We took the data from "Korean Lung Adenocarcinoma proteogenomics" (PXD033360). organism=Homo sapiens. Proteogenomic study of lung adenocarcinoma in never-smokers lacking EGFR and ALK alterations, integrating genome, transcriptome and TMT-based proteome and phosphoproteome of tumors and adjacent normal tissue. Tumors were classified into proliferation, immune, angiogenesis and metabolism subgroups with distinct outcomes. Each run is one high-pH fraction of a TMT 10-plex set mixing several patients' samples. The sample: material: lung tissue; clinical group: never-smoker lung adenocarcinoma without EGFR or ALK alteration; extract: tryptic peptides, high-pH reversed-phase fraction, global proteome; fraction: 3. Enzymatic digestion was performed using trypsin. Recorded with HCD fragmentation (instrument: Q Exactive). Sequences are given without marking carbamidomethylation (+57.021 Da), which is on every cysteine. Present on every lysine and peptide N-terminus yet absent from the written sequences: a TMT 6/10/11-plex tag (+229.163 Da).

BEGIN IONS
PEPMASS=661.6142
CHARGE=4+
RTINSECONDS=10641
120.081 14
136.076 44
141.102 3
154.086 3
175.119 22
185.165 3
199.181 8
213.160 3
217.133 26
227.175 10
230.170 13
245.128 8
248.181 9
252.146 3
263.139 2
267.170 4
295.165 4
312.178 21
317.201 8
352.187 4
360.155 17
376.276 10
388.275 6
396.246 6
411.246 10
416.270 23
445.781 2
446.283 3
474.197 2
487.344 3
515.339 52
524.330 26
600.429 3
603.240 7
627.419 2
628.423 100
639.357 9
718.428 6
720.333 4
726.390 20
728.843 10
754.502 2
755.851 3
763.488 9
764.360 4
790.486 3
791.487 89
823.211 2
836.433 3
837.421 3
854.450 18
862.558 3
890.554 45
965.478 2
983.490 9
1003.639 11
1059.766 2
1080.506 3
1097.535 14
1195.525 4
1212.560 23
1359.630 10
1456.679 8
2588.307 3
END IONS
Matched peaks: [(120.081, "immonium F"), (136.076, "immonium Y"), (175.119, "y1"), (185.165, "int. VL-CO"), (199.181, "int. IL-CO"), (213.160, "int. VL"), (217.133, "int. PF-CO"), (227.175, "int. IL"), (230.170, "intact tag"), (245.128, "int. PF"), (263.139, "int. YV"), (312.178, "y2"), (317.201, "b1"), (360.155, "int. PFD"), (388.275, "a2"), (411.246, "y3"), (416.270, "b2"), (474.197, "int. PFDN"), (487.344, "a3"), (515.339, "b3"), (524.330, "y4"), (600.429, "a4"), (603.240, "int. PFDNE"), (628.423, "b4"), (639.357, "y5"), (720.333, "y12-NH3++"), (726.390, "y6"), (728.843, "y12++"), (755.851, "y13-NH3++"), (763.488, "a5"), (764.360, "y13++"), (791.487, "b5"), (836.433, "y7-H2O"), (837.421, "y7-NH3"), (854.450, "y7"), (862.558, "a6"), (890.554, "b6"), (965.478, "y8-H2O"), (983.490, "y8"), (1003.639, "b7"), (1080.506, "y9-NH3"), (1097.535, "y9"), (1195.525, "y10-NH3"), (1212.560, "y10"), (1359.630, "y11"), (1456.679, "y12")]
Best candidate: SVVLYVILAPFDNEQSDLVHR, 0.99
Precursor mass error: +0.2 ppm
Matched intensity: 91%
Bond coverage: 20 of 20
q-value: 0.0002
Organism: Homo sapiens
Neutral mass: 2642.428 Da
Order taken from the database: none